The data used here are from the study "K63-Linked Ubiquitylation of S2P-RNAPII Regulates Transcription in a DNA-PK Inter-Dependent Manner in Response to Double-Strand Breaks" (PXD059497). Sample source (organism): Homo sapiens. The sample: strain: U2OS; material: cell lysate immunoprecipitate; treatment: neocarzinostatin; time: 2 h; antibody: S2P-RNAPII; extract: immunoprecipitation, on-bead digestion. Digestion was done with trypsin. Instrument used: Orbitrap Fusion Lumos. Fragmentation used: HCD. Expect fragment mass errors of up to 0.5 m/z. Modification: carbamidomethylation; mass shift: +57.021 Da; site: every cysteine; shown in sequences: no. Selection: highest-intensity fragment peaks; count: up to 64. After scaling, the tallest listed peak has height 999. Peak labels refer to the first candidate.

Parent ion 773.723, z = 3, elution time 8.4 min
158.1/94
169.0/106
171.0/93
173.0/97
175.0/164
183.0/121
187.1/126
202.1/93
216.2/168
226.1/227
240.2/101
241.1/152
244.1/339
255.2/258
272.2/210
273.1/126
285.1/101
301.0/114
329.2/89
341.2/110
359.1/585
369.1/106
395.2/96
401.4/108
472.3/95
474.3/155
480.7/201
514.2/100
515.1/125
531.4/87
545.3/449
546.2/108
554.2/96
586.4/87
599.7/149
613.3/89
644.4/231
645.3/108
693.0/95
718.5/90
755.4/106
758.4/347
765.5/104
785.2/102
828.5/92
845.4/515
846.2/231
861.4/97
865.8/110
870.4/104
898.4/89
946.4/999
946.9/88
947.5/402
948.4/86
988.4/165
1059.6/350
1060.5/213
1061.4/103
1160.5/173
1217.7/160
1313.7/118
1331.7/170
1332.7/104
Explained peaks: 946.4 y9, 359.1 y3, 845.4 y8, 545.3 y5, 1059.6 y10, 758.4 y7, 255.2 y2-NH3, 644.4 y6, 846.2 y8 isotope, 1060.5 y10 isotope, 272.2 y2, 1160.5 y11, 1331.7 y13, 216.2 b4++, 988.4 b10, 175.0 b2 or y1, 1217.7 y12, 474.3 y4, 865.8 y17++, 341.2 y3-H2O, 546.2 y5 isotope, 645.3 y6 isotope, 1332.7 y13 isotope, 285.1 b3-H2O, 861.4 a9, 158.1 y1-NH3 or b2-NH3, 828.5 y8-NH3, 718.5 b7
Potential peptides:
  SSKKGTENGVNGTLTSNVADSPR, 0.99
Modifications: none | Elemental formula: C93H159N31O38 | Theoretical neutral mass: 2318.1462 Da | Species: Homo sapiens | Order taken from the database: S1-K4, G5-T6, N8-V10, P22-R23